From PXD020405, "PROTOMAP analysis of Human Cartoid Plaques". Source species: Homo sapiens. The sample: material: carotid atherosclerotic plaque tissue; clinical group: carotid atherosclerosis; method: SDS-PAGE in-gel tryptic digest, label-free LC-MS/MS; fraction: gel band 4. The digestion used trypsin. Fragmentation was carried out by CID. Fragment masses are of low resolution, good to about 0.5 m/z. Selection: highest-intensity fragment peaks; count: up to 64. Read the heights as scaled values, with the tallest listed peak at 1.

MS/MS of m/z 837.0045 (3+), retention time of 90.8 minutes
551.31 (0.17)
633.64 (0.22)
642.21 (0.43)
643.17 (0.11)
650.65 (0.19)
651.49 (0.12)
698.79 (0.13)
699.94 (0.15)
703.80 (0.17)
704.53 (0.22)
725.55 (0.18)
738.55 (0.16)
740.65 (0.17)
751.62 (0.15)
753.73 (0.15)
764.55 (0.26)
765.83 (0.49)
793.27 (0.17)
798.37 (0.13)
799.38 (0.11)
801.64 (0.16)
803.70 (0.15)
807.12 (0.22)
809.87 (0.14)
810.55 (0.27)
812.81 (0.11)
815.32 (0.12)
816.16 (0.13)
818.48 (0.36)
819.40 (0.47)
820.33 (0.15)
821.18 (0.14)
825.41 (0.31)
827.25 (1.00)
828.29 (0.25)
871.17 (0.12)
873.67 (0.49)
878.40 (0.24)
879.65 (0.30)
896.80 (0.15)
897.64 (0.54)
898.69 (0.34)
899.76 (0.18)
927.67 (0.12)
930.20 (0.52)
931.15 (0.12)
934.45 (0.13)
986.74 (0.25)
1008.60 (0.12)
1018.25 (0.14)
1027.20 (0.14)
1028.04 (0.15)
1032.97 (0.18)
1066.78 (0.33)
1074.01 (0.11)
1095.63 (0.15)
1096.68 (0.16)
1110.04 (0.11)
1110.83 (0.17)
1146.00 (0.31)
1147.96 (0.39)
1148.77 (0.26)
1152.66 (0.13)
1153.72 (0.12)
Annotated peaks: y4 at 551.31 | y5 at 650.65 | b12(2+) at 725.55 | b6 at 764.55 | b13(2+) at 807.12 | y6 at 810.55 | y14(2+) at 873.67 | y7 at 897.64 | y7+i at 898.69 | y15(2+) at 930.20 | y16(2+) at 986.74 | y17(2+) at 1066.78 | b18(2+) at 1110.83 | y18(2+) at 1147.96
Putative IDs: {"VDYC(cam)LLSDHGC(cam)EYSC(cam)VNM(ox)DR": "confident"}
Modifications: carbamidomethylation on C4, carbamidomethylation on C11, carbamidomethylation on C15 and oxidation on M18; Calculated mass: 2507.9814 Da; Mass error: +4.1 ppm; Backbone bonds with an ion: 11 of 19; Neutral mass: 2507.992 Da